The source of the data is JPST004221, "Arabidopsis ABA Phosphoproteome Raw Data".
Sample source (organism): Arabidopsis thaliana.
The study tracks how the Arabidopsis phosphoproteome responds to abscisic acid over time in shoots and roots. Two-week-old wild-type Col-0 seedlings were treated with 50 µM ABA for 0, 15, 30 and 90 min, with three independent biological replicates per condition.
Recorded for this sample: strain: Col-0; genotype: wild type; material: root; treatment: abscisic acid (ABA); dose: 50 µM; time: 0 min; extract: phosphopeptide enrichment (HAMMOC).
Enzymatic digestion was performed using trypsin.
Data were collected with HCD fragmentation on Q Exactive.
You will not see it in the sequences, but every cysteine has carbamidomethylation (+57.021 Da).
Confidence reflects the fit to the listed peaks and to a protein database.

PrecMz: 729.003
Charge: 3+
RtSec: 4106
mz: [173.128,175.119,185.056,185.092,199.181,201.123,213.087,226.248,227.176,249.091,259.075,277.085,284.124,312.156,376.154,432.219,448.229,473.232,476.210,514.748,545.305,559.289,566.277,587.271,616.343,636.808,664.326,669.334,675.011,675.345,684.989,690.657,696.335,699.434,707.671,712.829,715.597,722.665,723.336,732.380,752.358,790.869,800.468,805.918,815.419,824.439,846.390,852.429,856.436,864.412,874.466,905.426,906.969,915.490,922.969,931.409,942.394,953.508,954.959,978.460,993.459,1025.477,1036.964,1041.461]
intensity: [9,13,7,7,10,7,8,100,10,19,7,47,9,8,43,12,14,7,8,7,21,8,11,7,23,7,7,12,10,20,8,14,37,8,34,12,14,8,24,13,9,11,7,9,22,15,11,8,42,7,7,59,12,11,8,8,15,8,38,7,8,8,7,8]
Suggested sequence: M[+15.9949]EVTQRPPM[+15.9949]AVT[+79.9663]NAVSWR
Est. probability: 0.99
Runners-up: n/a
Modifications: oxidation on M1, oxidation on M9 and phosphorylation on T12; Formula: C89H146N27O31PS2; Explained intensity: 45%; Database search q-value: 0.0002
Fragment ions:
* 173.128 = VT-CO internal
* 175.119 = y1
* 201.123 = VT internal
* 213.087 = b2-CH4SO
* 249.091 = a2
* 259.075 = b2-H2O
* 277.085 = b2
* 312.156 = b3-CH4SO
* 376.154 = b3
* 448.229 = y3
* 587.271 = b10^2
* 636.808 = b11^2
* 707.671 = precursor-CH4SO^3
* 712.829 = y12^2
* 732.380 = y6
* 790.869 = y13^2
* 805.918 = y14-H3PO4^2
* 815.419 = y7-H3PO4
* 846.390 = y14-NH3^2
* 856.436 = y15-H3PO4^2
* 905.426 = y15^2
* 922.969 = y16-CH4SO^2
* 954.959 = y16^2